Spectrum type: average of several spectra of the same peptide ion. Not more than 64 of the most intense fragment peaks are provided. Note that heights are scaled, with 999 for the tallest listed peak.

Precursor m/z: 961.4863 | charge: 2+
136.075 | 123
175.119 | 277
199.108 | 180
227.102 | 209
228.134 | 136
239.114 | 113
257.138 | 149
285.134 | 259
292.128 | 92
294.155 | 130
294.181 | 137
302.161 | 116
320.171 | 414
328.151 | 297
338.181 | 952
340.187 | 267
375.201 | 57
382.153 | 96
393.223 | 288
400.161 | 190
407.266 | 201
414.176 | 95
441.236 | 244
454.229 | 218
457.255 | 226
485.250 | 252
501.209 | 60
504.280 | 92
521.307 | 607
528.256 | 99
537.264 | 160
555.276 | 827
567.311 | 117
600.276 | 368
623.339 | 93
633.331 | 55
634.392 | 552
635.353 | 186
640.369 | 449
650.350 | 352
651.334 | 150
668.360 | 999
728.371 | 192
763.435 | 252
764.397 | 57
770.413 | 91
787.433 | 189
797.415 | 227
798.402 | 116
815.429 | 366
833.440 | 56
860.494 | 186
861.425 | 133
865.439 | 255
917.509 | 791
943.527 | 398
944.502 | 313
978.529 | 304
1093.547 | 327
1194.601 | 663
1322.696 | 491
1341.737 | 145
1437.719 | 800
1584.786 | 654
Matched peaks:
y1: 175.119
b3-H2O: 320.171
b3: 338.181
y3: 393.223
internal HFD: 400.161
a4: 457.255
b4: 485.250
internal THFD: 501.209
internal HFDK: 528.256
b5: 600.276
y5: 635.353
b6: 728.371
y6: 764.397
y14++: 861.425
y7: 865.439
y8: 978.529
y9: 1093.547
y10: 1194.601
y11: 1322.696
y12: 1437.719
y13: 1584.786
Call: VTHFDKTDITELEAFR - 0.99
PTMs: none
Monoisotopic mass: 1920.9581 Da
Explained intensity: 40%
Order taken from the database: V1-T2, L12-E13, A14-F15

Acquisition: Sample: Escherichia coli. Note that fragmentation was by HCD.